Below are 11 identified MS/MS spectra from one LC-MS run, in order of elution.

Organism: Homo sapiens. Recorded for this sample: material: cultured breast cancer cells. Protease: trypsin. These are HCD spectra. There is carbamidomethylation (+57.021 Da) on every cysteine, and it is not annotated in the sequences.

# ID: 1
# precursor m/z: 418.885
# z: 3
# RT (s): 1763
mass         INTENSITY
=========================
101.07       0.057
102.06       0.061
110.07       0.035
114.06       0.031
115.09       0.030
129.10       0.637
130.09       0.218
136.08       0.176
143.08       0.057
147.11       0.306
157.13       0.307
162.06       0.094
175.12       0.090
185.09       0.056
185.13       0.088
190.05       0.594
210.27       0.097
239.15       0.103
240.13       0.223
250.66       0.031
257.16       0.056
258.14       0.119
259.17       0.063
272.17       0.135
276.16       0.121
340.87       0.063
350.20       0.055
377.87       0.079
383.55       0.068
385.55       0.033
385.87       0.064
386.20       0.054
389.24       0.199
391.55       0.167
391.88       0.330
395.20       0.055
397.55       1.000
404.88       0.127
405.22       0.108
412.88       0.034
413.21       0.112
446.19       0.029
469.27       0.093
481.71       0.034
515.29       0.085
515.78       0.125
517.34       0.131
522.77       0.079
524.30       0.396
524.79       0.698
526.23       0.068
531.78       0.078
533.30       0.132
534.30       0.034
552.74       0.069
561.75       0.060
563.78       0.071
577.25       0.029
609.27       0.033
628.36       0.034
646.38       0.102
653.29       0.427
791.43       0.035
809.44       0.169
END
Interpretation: [Acetyl]-M[Oxidation]QKYEKLEK (high)
Stretches of unproven order: none
Annotation:
* 101.07 = immonium Q
* 102.06 = immonium E
* 129.10 = y1-H2O
* 130.09 = y1-NH3
* 136.08 = immonium Y
* 147.11 = y1
* 162.06 = a1
* 190.05 = b1
* 250.66 = y4-NH3^2
* 257.16 = int(QK)
* 258.14 = y2-H2O
* 259.17 = y4^2
* 276.16 = y2
* 389.24 = y3
* 397.55 = p-CH4SO^3
* 405.22 = y6^2
* 412.88 = p-H2O^3
* 413.21 = p-NH3^3
* 469.27 = y7^2
* 517.34 = y4
* 524.30 = y8-H2O^2
* 524.79 = y8-NH3^2
* 533.30 = y8^2
* 534.30 = int(YEKL)
* 609.27 = b4
* 628.36 = y5-H2O
* 646.38 = y5
* 791.43 = y6-H2O
* 809.44 = y6

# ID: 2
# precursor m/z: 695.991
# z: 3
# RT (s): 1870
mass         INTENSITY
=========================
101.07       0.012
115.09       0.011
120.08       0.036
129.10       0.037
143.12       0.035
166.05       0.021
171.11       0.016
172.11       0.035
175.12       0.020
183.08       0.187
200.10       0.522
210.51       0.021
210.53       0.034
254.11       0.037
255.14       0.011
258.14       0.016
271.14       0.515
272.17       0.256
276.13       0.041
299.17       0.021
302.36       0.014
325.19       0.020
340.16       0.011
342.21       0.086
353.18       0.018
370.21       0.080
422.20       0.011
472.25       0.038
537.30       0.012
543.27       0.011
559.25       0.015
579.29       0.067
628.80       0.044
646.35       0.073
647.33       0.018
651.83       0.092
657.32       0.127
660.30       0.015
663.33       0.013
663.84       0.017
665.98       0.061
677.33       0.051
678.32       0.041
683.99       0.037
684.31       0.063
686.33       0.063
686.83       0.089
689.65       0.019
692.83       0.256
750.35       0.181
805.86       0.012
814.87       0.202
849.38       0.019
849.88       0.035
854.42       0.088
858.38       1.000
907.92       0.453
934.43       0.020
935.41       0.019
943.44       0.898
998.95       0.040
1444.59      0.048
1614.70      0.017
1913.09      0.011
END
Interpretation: AQAVSEDAGGNEGRAAEAEPR as its M+1 isotope (fairly high)
Stretches of unproven order: A1-Q2, G10-N11, E12-E17, A18-E19
Annotation:
* 101.07 = immonium Q
* 143.12 = int(AV-CO)
* 171.11 = int(AV)
* 172.11 = a2
* 175.12 = y1
* 183.08 = b2-NH3
* 200.10 = b2
* 254.11 = b3-NH3
* 255.14 = y2-NH3
* 258.14 = int(AVS)
* 271.14 = b3
* 272.17 = y2
* 299.17 = int(QAV)
* 342.21 = a4
* 353.18 = b4-NH3
* 370.21 = b4
* 472.25 = y4
* 543.27 = y10^2
* 628.80 = y12^2
* 657.32 = y13^2
* 689.65 = p-H2O^3
* 692.83 = y14^2
* 750.35 = y15^2
* 805.86 = y16-H2O^2
* 814.87 = y16^2
* 849.38 = y17-H2O^2
* 849.88 = y17-NH3^2
* 858.38 = y17^2
* 907.92 = y18^2
* 934.43 = y19-H2O^2
* 943.44 = y19^2
* 998.95 = y20-NH3^2

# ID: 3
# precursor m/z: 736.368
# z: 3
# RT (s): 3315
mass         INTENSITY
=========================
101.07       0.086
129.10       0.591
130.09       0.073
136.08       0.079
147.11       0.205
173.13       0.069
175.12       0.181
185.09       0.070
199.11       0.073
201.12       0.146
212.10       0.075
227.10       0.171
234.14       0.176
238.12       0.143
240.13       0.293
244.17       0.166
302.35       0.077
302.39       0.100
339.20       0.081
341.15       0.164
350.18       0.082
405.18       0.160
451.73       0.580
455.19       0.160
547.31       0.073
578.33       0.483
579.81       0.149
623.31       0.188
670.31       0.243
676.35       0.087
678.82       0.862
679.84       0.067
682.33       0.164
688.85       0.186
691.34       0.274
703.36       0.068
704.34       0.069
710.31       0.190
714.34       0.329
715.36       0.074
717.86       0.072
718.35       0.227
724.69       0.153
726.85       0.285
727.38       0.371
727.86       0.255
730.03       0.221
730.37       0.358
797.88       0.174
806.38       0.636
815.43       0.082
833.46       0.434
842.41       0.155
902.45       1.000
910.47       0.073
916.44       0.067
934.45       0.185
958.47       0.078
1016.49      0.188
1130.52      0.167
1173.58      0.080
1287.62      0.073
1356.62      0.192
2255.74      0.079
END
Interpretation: [Acetyl]-SKQPLPSAPENNPEEELASK (high)
Stretches of unproven order: S1-L5, P6-S7, P9-E10, P13-E14, E16-A18
Annotation:
* 101.07 = immonium Q
* 129.10 = y1-H2O
* 130.09 = y1-NH3
* 147.11 = y1
* 185.09 = b3-NH3^2
* 199.11 = int(PE-CO)
* 201.12 = y4-NH3^2
* 212.10 = int(NP)
* 227.10 = int(PE)
* 234.14 = y2
* 240.13 = b2-H2O
* 339.20 = int(QPL)
* 341.15 = int(PEN)
* 451.73 = y8^2
* 455.19 = int(PENN)
* 547.31 = y5
* 578.33 = b5-H2O
* 670.31 = y12-NH3^2
* 676.35 = y6
* 678.82 = y12^2
* 714.34 = y13^2
* 730.37 = p-H2O^3
* 797.88 = y15-NH3^2
* 806.38 = y15^2
* 833.46 = b8-H2O
* 902.45 = y8
* 1016.49 = y9
* 1130.52 = y10
* 1173.58 = b11-H2O
* 1287.62 = b12-H2O
* 1356.62 = y12

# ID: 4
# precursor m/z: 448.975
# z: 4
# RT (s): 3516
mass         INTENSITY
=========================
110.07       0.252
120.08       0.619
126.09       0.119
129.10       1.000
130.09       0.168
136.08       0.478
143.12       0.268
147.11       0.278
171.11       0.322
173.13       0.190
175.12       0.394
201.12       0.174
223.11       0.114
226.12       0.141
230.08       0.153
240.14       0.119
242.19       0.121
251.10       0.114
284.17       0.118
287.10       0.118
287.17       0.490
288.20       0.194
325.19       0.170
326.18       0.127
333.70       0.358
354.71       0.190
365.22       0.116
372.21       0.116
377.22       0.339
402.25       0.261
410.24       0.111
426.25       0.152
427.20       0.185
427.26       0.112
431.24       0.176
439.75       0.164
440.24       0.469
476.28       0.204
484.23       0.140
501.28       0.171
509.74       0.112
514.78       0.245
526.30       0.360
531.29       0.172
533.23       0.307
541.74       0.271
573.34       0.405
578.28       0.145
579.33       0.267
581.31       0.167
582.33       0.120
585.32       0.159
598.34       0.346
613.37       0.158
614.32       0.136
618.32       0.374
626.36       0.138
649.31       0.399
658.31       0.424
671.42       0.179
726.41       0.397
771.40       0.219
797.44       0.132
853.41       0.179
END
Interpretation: KLGQNGLDNGFAM[Oxidation]FHK (high)
Stretches of unproven order: K1-L2, G3-Q4, N5-G6, G10-F11
Annotation:
* 110.07 = immonium H
* 120.08 = immonium F
* 129.10 = y1-H2O
* 130.09 = y1-NH3
* 147.11 = y1
* 242.19 = b2
* 284.17 = y2
* 287.10 = int(DNG)
* 410.24 = b4-NH3
* 427.20 = y7^2
* 427.26 = b4
* 431.24 = y3
* 484.23 = y8^2
* 509.74 = y9-CH4SO^2
* 533.23 = y9-NH3^2
* 541.74 = y9^2
* 578.28 = y4
* 581.31 = b6-NH3
* 585.32 = y5-CH4SO
* 598.34 = b6
* 649.31 = y5
* 853.41 = y7

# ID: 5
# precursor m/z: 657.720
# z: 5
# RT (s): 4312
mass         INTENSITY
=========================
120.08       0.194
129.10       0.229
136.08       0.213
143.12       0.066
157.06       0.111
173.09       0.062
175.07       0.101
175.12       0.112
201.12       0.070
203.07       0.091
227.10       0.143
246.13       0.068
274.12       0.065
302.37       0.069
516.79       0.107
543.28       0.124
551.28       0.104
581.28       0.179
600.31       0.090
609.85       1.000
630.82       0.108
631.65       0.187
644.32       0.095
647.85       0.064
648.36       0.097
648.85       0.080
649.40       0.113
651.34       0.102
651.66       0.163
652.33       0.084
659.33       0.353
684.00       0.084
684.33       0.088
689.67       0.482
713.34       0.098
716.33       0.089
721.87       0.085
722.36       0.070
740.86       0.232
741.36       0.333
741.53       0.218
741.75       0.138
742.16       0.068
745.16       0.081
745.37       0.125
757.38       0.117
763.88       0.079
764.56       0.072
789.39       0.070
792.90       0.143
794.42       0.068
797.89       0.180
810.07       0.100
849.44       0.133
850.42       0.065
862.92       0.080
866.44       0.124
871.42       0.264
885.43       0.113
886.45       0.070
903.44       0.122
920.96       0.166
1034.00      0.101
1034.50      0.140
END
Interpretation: ATDKDITGTLSN[Deamidated]PEVFNYGVETHEAYKQR (fairly high); or ATDKDITGTLSNPEVFNYGVETHEAYKQR as its M+1 isotope (very low)
Either deamidation, or the instrument picked a heavier isotope.
Stretches of unproven order: A1-T2, D3-I6, G8-T9, L10-N12, P13-E14, E21-H23, E24-Q28
Annotation (top candidate):
* 120.08 = immonium F
* 136.08 = immonium Y
* 173.09 = b2
* 175.12 = y1
* 543.28 = b11-H2O^2
* 581.28 = y9^2
* 630.82 = y10^2
* 644.32 = b6
* 659.33 = y11^2
* 689.67 = y17^3
* 740.86 = y12^2
* 741.36 = y12^2 isotope
* 745.37 = b7
* 794.42 = y6
* 797.89 = y13^2
* 871.42 = y14^2
* 885.43 = b9-H2O
* 903.44 = b9
* 920.96 = y15^2
* 1034.00 = y17^2
* 1034.50 = y17^2 isotope

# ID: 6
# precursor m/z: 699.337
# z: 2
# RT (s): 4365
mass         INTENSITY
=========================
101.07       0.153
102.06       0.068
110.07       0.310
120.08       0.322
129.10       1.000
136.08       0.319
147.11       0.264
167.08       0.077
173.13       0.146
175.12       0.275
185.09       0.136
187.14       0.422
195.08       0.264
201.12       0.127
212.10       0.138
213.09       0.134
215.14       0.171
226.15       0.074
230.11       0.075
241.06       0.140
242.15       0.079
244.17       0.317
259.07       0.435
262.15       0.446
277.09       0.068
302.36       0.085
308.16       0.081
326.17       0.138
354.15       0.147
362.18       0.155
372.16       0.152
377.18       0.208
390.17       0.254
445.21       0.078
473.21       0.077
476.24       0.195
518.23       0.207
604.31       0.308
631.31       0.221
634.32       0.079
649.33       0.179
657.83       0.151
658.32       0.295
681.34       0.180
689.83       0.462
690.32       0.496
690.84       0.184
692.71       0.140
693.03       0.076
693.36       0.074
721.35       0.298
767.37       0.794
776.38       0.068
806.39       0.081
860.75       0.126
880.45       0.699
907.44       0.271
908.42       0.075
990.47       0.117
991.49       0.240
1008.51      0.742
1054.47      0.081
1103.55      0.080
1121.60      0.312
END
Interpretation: [Acetyl]-M[Oxidation]SLQLYQVDSR (high)
Stretches of unproven order: M1-S2
Annotation:
* 101.07 = immonium Q
* 136.08 = immonium Y
* 173.13 = int(SL-CO)
* 175.12 = y1
* 201.12 = int(SL)
* 213.09 = b2-CH4SO
* 242.15 = int(LQ)
* 259.07 = b2-H2O
* 262.15 = y2
* 277.09 = b2
* 326.17 = b3-CH4SO
* 362.18 = a3
* 372.16 = b3-H2O
* 377.18 = y3
* 390.17 = b3
* 476.24 = y4
* 518.23 = b4
* 604.31 = y5
* 631.31 = b5
* 767.37 = y6
* 880.45 = y7
* 991.49 = y8-NH3
* 1008.51 = y8
* 1121.60 = y9

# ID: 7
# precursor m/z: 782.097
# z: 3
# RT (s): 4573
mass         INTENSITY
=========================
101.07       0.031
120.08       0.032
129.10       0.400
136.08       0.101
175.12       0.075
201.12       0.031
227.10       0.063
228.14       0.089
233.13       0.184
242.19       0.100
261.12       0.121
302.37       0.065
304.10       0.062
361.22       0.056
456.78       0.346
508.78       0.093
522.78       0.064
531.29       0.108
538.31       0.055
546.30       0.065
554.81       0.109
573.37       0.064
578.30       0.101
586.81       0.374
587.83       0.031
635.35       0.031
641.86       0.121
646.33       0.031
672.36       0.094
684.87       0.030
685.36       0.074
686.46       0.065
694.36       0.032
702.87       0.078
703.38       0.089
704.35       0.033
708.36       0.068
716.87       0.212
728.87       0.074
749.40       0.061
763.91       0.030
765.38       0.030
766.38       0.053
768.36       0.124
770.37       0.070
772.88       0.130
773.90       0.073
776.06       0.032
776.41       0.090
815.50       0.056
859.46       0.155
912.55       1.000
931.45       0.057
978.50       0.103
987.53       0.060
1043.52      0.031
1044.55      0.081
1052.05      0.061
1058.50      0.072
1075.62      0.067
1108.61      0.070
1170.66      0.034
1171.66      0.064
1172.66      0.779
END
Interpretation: LKDNKQM[Oxidation]GLQPYPEILVVSR (high)
Stretches of unproven order: L1-K2, D3-L9, L16-V17, V18-S19
Annotation:
* 101.07 = immonium Q
* 136.08 = immonium Y
* 175.12 = y1
* 227.10 = int(PE)
* 233.13 = int(PY-CO)
* 242.19 = b2
* 261.12 = int(PY)
* 361.22 = y3
* 456.78 = y8^2
* 522.78 = b9^2
* 538.31 = y9^2
* 573.37 = y5
* 578.30 = b10-NH3^2
* 586.81 = b10^2
* 635.35 = b11^2
* 641.86 = y11-H2O^2
* 686.46 = y6
* 708.36 = b12-NH3^2
* 716.87 = b12^2
* 776.41 = p-NH3^3
* 815.50 = y7
* 912.55 = y8
* 1044.55 = b9
* 1052.05 = y18^2
* 1075.62 = y9
* 1108.61 = b10-CH4SO
* 1172.66 = y10

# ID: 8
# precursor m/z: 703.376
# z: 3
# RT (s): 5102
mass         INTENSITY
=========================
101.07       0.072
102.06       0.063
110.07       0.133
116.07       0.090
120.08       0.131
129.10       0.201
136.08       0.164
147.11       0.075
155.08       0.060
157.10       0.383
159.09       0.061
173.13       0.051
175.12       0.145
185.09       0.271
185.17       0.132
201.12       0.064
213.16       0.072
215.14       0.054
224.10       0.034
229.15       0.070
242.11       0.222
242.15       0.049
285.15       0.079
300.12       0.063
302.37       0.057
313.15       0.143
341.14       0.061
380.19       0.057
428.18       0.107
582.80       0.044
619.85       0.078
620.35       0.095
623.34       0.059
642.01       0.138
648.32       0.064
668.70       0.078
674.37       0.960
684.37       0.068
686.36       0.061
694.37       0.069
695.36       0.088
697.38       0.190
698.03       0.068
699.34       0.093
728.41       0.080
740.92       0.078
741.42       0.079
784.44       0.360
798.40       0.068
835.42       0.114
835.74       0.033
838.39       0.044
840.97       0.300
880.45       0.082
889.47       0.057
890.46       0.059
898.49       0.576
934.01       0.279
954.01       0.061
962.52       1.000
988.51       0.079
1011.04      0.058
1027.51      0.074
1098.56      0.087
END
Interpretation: SPGADLSLEKYRELNFLR (high)
Stretches of unproven order: K10-L17
Annotation:
* 102.06 = immonium E
* 120.08 = immonium F
* 136.08 = immonium Y
* 155.08 = int(PG)
* 157.10 = a2
* 173.13 = int(LS-CO)
* 175.12 = y1
* 185.09 = b2
* 201.12 = int(LS)
* 224.10 = b3-H2O
* 242.11 = b3
* 285.15 = a4
* 313.15 = b4
* 341.14 = int(PGAD)
* 428.18 = b5
* 619.85 = y9^2
* 620.35 = y9^2 isotope
* 642.01 = y16^3
* 674.37 = y17^3
* 684.37 = y10^2
* 697.38 = p-H2O^3
* 740.92 = y11^2
* 741.42 = y11^2 isotope
* 784.44 = y12^2
* 840.97 = y13^2
* 889.47 = y14-H2O^2
* 898.49 = y14^2
* 934.01 = y15^2
* 954.01 = y16-NH3^2
* 962.52 = y16^2
* 1011.04 = y17^2

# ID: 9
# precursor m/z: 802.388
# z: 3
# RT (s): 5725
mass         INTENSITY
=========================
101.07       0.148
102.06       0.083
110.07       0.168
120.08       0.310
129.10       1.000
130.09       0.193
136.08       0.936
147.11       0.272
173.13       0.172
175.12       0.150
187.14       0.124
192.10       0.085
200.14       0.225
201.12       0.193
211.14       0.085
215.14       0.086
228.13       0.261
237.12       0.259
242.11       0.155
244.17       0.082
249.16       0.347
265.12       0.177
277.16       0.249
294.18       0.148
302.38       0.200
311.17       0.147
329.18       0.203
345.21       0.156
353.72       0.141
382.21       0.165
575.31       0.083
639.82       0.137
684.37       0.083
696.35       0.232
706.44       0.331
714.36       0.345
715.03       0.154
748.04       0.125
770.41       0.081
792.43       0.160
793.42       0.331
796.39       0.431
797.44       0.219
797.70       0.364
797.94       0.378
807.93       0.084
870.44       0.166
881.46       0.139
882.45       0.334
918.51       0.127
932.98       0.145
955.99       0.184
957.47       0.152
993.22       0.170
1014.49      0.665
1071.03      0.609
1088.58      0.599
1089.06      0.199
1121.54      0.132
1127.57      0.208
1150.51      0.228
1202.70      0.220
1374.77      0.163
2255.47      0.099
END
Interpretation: YTTEFHELEKIGSGEFGSVFK (fairly high)
Stretches of unproven order: T3-E4, H6-E9, G14-E15, F16-V19
Annotation:
* 102.06 = immonium E
* 110.07 = immonium H
* 120.08 = immonium F
* 129.10 = y1-H2O
* 130.09 = y1-NH3
* 136.08 = immonium Y
* 147.11 = y1
* 237.12 = a2
* 265.12 = b2
* 277.16 = y2-NH3
* 294.18 = y2
* 684.37 = y6
* 696.35 = b11^2
* 714.36 = y19^3
* 748.04 = y20^3
* 796.39 = p-H2O^3
* 870.44 = y8
* 882.45 = y16^2
* 955.99 = y17^2
* 957.47 = y9
* 1014.49 = y10
* 1071.03 = y19^2
* 1127.57 = y11
* 1150.51 = b9

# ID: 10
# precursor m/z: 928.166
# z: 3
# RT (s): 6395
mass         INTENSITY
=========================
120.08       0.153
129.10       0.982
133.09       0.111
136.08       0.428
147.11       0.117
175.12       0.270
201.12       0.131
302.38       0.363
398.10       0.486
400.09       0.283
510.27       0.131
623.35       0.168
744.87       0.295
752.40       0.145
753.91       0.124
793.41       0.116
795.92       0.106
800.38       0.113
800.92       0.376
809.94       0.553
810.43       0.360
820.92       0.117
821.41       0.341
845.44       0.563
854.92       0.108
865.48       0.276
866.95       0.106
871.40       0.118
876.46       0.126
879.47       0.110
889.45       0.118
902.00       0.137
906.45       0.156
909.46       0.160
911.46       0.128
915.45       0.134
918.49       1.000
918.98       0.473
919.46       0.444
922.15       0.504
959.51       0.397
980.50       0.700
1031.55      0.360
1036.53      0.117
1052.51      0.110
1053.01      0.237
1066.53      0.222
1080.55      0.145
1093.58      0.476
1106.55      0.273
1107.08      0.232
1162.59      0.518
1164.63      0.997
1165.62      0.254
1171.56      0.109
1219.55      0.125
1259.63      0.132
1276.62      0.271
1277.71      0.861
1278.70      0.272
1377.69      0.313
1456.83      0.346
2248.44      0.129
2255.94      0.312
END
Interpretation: LLRDYQELMNTKLALDLEIATYR (fairly high)
Stretches of unproven order: L1-L8, A20-Y22
Annotation:
* 136.08 = immonium Y
* 175.12 = y1
* 510.27 = y4
* 623.35 = y5
* 744.87 = b12-NH3^2
* 752.40 = y6
* 800.92 = b13-H2O^2
* 809.94 = b13^2
* 845.44 = b14^2
* 865.48 = y7
* 876.46 = y15^2
* 902.00 = b15^2
* 922.15 = p-H2O^3
* 959.51 = b16^2
* 980.50 = y8
* 1031.55 = b8
* 1080.55 = b18^2
* 1093.58 = y9
* 1162.59 = b9
* 1164.63 = y10
* 1276.62 = b10
* 1277.71 = y11
* 1377.69 = b11

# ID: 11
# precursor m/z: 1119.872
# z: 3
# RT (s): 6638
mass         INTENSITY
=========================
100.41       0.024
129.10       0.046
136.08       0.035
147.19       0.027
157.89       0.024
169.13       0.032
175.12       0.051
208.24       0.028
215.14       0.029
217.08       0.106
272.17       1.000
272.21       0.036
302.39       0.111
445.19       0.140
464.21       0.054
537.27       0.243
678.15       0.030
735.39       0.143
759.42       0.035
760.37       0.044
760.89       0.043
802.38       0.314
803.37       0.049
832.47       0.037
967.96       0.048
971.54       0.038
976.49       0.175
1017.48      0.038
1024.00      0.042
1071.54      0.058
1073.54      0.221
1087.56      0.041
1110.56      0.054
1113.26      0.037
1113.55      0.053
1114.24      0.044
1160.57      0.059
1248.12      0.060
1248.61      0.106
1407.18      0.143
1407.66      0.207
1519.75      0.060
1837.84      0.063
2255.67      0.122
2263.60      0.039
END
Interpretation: SELDVGNFAEEFTRLEPVYSPPGSPPPGDPR as its M+1 isotope (fairly high)
Stretches of unproven order: S1-E2, L3-D4, G6-F8, A9-E16, P22-S24, P25-D29
Annotation:
* 136.08 = immonium Y
* 175.12 = y1
* 217.08 = b2
* 272.17 = y2
* 445.19 = b4
* 464.21 = int(PPPGD)
* 537.27 = y11^2
* 735.39 = y7
* 760.37 = y15^2
* 967.96 = b17^2
* 976.49 = y10
* 1017.48 = b18^2
* 1073.54 = y11
* 1113.55 = p-H2O^3
* 1160.57 = y12
* 1248.12 = y23^2
* 1407.18 = y26^2
* 1519.75 = y15
* 1837.84 = b16